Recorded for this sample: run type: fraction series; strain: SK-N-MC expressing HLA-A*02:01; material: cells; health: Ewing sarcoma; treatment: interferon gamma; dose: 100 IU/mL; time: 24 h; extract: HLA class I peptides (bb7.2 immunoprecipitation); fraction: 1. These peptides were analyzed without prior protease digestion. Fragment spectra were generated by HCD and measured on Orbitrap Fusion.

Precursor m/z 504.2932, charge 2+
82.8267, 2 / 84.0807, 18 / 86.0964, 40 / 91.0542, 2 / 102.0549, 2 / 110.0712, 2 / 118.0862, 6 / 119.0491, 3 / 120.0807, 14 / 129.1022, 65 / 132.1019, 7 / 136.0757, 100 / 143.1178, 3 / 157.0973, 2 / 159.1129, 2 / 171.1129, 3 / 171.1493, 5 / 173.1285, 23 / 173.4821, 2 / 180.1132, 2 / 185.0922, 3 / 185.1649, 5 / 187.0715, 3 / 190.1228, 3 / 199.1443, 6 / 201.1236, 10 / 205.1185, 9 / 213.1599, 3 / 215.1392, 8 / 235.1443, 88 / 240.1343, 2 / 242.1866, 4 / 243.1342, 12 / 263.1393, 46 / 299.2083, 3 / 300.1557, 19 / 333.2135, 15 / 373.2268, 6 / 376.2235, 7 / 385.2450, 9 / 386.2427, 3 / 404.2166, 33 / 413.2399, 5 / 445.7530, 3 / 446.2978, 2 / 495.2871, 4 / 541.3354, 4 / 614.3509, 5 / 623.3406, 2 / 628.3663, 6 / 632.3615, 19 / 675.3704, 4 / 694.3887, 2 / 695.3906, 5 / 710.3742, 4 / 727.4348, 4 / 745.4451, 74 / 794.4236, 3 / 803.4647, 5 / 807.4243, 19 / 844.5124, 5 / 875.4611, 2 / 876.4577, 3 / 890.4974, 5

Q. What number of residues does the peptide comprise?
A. Length: 9 residues.

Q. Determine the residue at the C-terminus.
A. Valine [V].

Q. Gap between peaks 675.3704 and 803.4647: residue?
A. A difference of 128.0943 is observed; it matches lysine (K), residue mass 128.0950.

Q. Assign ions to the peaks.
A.
- 118.0862: y1 +V
- 205.1185: y2 +S
- 333.2135: y3 +K
- 446.2978: y4 +L
- 632.3615: y6 +EG
- 745.4451: y7 +L
- 373.2268: y7^2
- 844.5124: y8 +V
- 263.1393: b2 +YV
- 376.2235: b3 +L
- 675.3704: b6 +EGL
- 803.4647: b7 +K
- 890.4974: b8 +S
- 445.7530: b8^2
- 215.1392: y4-NH3^2
- 614.3509: y6-H2O
- 727.4348: y7-H2O
- 235.1443: a2
- 495.2871: parent-H2O^2
- 143.1178: int GL-CO
- 171.1129: int GL
- 185.1649: int VL-CO
- 187.0715: int EG
- 213.1599: int VL
- 242.1866: int LK
- 243.1342: int LE
- 299.2083: int GLK
- 300.1557: int LEG
- 386.2427: int GLKS
- 413.2399: int LEGL
- 84.0807: imm(K-NH3)
- 86.0964: imm(L/I)
- 102.0549: imm(E)
- 136.0757: imm(Y)

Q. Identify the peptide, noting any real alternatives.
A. YVLEGLKSV
Chance of being right: 0.99

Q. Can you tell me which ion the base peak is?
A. That peak, m/z 136.0757, is imm(Y): the immonium ion of tyrosine.

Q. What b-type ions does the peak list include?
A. b2, b3, b6, b7 and b8.